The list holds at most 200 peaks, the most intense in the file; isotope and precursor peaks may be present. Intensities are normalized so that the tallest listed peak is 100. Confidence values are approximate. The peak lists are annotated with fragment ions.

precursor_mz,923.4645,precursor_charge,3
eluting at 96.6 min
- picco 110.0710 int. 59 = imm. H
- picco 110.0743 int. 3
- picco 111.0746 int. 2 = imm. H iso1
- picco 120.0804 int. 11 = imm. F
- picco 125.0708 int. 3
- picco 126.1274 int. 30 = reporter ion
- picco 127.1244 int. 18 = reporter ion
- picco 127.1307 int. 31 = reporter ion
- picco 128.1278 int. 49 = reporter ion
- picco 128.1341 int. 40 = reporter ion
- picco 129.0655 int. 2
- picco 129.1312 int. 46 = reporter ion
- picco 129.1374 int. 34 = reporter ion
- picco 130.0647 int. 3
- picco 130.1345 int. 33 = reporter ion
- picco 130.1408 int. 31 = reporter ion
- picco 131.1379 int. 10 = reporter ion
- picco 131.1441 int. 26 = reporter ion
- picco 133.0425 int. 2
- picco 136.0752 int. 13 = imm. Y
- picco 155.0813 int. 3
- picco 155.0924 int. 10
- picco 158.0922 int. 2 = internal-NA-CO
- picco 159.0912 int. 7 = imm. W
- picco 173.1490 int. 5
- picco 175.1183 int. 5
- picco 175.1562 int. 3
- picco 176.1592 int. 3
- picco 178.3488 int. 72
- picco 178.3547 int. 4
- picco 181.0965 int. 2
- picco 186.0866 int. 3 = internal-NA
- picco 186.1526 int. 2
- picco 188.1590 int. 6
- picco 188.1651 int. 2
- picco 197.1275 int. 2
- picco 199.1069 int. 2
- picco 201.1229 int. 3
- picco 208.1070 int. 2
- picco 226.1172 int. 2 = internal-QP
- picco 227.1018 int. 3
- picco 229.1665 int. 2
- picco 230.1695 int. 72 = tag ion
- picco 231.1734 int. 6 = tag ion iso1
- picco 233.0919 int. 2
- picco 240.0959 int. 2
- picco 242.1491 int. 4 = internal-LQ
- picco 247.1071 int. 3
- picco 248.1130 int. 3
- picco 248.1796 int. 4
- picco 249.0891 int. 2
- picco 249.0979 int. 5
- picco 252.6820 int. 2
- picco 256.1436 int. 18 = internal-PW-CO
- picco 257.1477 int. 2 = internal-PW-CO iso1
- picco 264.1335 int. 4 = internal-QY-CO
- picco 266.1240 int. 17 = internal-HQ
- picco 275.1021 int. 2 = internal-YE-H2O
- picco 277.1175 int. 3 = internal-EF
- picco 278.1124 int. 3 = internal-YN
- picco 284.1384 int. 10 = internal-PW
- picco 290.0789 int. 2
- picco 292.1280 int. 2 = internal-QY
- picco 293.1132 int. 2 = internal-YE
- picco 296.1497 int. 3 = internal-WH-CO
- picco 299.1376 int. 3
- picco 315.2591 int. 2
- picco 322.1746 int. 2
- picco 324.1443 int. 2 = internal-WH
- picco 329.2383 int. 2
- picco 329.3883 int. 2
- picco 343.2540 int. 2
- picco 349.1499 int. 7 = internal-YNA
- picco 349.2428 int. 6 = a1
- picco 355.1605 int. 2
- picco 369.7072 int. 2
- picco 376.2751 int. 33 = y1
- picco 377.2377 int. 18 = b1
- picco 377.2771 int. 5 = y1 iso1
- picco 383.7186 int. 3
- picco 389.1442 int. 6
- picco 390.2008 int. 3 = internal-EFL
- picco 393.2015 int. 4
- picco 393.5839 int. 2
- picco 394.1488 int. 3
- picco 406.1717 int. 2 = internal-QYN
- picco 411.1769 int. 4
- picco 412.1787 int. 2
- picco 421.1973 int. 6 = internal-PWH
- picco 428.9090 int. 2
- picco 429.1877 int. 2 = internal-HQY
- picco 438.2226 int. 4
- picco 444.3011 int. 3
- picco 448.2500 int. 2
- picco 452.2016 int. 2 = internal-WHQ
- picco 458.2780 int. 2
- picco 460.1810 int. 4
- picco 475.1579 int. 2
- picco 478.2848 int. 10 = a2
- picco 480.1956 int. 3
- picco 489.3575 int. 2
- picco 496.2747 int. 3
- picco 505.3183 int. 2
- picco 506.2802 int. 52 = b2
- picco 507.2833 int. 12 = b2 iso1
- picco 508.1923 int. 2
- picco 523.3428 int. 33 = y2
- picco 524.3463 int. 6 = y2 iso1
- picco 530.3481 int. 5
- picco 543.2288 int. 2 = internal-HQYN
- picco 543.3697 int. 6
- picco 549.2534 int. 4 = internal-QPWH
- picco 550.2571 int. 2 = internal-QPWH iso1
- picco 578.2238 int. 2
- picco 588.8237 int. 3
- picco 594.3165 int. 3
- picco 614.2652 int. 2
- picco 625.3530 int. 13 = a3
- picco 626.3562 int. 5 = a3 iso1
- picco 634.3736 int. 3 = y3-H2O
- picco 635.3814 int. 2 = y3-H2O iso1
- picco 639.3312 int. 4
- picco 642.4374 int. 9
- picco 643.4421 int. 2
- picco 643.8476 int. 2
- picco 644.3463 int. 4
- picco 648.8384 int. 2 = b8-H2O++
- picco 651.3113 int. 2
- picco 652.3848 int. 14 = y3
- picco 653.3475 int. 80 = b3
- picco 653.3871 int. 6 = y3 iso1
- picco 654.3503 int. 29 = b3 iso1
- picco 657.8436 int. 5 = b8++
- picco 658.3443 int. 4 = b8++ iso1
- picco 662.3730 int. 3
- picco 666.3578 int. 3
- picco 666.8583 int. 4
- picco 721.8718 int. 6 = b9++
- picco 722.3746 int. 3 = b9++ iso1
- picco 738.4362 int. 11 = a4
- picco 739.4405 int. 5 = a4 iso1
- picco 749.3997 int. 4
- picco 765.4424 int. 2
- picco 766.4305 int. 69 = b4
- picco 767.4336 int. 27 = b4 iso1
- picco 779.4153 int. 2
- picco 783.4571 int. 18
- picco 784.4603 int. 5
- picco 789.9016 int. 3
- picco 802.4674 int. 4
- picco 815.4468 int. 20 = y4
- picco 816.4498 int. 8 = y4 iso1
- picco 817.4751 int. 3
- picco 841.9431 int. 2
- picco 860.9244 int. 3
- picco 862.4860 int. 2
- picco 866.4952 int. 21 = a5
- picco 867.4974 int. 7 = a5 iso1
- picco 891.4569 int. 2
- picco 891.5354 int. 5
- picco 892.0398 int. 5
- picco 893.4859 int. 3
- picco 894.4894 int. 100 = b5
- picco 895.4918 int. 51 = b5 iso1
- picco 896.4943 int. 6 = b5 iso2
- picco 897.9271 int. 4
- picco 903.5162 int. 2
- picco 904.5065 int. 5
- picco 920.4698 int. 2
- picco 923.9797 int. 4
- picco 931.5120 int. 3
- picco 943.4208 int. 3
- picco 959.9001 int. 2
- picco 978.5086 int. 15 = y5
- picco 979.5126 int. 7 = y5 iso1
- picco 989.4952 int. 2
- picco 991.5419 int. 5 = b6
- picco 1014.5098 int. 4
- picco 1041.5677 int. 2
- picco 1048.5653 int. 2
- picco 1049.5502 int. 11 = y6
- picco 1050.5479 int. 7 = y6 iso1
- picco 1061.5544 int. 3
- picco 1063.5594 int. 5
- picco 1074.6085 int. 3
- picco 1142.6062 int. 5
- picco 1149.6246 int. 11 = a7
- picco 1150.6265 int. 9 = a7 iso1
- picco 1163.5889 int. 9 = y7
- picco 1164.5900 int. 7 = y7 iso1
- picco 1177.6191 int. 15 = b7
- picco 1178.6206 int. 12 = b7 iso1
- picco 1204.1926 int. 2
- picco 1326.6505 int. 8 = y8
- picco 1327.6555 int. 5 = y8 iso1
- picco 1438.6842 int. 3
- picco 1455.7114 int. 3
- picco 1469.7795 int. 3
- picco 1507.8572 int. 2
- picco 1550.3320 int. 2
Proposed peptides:
* [TMT6plex]-FEFLQPWHQYNAYYEFK[TMT6plex]: almost certain
Chemical formula: C131[13C]8H184N26[15N]2O32; Precursor error: -4.5 ppm; Bonds covered: 16 of 16; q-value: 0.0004; Observed mass: 2767.372 Da; Stretches of unproven order: none

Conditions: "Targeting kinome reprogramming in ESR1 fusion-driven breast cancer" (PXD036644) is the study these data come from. The study covers Homo sapiens and Mus musculus. Recorded for this sample: material: patient-derived xenograft tumor; clinical group: ER-positive breast cancer; fraction: 04. Cleavage enzyme: trypsin. Acquisition: HCD on LTQ Orbitrap.